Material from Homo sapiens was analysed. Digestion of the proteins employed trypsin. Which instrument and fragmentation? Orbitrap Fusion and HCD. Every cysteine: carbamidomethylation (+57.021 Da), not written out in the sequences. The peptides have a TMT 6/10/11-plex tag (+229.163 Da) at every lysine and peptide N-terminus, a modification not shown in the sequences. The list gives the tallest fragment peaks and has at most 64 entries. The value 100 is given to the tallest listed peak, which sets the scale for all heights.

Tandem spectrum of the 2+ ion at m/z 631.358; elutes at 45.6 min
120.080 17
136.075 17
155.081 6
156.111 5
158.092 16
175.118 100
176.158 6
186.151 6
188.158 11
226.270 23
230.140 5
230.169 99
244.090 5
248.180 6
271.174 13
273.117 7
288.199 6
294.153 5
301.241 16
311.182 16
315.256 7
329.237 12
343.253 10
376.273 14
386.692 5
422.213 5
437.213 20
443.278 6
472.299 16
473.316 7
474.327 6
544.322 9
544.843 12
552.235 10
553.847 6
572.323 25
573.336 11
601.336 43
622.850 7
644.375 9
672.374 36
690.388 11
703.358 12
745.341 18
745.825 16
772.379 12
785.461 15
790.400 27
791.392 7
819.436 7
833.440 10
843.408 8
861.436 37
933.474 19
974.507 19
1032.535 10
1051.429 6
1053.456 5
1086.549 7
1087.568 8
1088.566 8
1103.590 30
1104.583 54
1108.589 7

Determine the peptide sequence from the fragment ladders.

Neutral precursor mass: 1260.701 Da, from m/z 631.358 at charge 2+.

With water plus a proton (19.018) as the starting point, the y ladder from the C-terminus reads:
y1 175.118: +156.100 = R
y2 288.199: +113.081 = L/I
y? 690.388: +402.189 = an unassigned stretch
y? 819.436: +129.048 = E
y? 933.474: +114.038 = N
Subtract the last y ion from the whole peptide (MH+): 328.23 = V with the terminal +229.16

b series, N-terminal end first, starting from the mass of a proton (1.007):
b1 329.237: +328.230 = V with the terminal +229.16
b2 443.278: +114.041 = N
b3 572.323: +129.045 = E
b4 703.358: +131.035 = M
b5 790.400: +87.042 = S
b6 861.436: +71.036 = A
b7 974.507: +113.071 = L/I
Subtracting water and the last b ion from MH+: 269.19 = a gap that fits L/I + R (order open)

So the match is VNEMSAILR, and its mass works out to 1260.706 Da. The masses do not tell L from I, so that choice is not read from the ladders.

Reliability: very high, 99%
Ions assigned:
- 175.118: y1
- 230.169: cleaved tag
- 861.436: b6
- 672.374: y6-H2O
- 790.400: b5
- 572.323: b3
- 933.474: y8
- 974.507: b7
- 301.241: a1
- 158.092: y1-NH3
- 271.174: y2-NH3
- 329.237: b1
- 703.358: b4
- 772.379: b5-H2O
- 690.388: y6
- 544.322: a3
- 843.408: b6-H2O
- 819.436: y7
- 622.850: precursor-NH3(2+)
- 443.278: b2
- 288.199: y2